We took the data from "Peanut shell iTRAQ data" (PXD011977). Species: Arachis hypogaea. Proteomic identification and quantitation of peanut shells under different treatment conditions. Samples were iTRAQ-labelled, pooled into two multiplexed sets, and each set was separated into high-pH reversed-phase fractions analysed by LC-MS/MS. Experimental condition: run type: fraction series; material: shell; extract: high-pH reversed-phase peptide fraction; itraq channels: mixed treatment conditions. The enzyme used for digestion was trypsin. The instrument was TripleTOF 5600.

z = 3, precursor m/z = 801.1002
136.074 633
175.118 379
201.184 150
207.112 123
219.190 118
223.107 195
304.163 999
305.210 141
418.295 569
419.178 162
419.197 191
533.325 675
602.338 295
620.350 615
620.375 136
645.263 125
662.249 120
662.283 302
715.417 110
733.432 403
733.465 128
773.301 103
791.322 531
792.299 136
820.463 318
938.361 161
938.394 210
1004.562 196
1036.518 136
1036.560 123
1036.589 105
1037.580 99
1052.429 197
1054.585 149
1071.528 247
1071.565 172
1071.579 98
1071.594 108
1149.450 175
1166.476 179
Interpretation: [iTRAQ8plex]-IGVSVEDAAALPSLDVAGEQR
P(correct): 60%
Measured neutral mass: 2400.279 Da
What each peak is: 175.118 [y1], 1071.528 [y10], 418.295 [b1], 1004.562 [b7], 305.210 [intact tag]